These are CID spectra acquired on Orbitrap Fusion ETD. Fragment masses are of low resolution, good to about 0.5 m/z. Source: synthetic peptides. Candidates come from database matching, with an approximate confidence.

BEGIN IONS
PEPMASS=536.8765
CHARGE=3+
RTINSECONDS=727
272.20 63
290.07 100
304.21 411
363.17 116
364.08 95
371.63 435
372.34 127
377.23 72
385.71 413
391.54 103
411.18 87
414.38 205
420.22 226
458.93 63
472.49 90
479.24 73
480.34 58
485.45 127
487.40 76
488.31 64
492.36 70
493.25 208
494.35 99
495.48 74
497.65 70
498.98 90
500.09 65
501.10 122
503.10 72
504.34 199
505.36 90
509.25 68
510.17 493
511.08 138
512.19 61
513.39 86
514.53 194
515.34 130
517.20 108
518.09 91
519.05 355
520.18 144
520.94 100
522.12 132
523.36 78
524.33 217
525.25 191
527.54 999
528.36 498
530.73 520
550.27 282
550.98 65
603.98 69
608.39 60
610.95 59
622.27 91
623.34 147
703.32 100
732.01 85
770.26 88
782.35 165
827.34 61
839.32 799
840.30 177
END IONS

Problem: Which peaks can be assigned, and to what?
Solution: 493.25 -> y4, 622.27 -> y5 +E, 782.35 -> y6 +C(+57.02), 839.32 -> y7 +G, 420.22 -> y7++, 510.17 -> b5, 304.21 -> b6++ +P, 770.26 -> b7 +Y, 385.71 -> b7++, 827.34 -> b8 +G, 414.38 -> b8++, 623.34 -> b11++ +C(+57.02)EE, 703.32 -> b12++ +C(+57.02), 732.01 -> b13++ +G, 511.08 -> b5 M+1, 840.30 -> y7 M+1

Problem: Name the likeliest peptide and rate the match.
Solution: HSGNNPYGC(+57.02)EEC(+57.02)GK
Probability correct: 99%

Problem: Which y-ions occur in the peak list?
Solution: y4, y5, y6 and y7.

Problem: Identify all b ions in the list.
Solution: b5, b6, b7, b8, b11, b12 and b13.

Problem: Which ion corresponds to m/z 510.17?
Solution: m/z 510.17, ion b5, the first 5 residues (HSGNN), charge 1+.